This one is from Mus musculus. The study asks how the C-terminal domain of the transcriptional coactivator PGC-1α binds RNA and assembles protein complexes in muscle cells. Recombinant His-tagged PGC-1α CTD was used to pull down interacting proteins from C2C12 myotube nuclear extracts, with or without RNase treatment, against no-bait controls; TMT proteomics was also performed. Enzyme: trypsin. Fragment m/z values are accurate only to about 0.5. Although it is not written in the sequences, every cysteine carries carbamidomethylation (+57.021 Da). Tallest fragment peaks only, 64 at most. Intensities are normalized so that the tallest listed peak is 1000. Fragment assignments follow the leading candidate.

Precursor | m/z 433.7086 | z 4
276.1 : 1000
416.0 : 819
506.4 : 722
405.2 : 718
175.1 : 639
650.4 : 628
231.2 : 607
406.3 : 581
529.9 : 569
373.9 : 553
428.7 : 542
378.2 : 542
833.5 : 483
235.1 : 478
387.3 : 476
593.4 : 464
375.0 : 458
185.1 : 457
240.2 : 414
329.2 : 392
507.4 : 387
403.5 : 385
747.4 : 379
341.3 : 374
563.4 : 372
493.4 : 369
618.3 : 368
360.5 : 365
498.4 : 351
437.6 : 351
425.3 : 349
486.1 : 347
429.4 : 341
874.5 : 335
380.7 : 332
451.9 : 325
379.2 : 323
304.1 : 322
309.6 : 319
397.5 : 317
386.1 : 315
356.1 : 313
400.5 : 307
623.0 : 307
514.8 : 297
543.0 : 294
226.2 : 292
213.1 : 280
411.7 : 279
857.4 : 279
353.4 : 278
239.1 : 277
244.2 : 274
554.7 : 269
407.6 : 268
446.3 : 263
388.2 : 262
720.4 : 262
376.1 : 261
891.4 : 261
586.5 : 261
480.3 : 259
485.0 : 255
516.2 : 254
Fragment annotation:
ion	m/z
y1	175.1
y2	276.1
y3	405.2
y4	506.4
y5	593.4
y6	650.4
y7	747.4
b3	378.2
b6	720.4
b7	857.4
b8 2+	493.4
a2	213.1
Plausible peptides:
#1 (pyro)-QEHEGRHKPGSTETR (high)
PTMs: cyclisation to pyroglutamate on the N-terminus | Elemental formula: C70H110N26O26 | Monoisotopic mass: 1730.8085 Da | Taxon: Mus musculus | Order not shown by the fragments: Q1-H3, E4-R6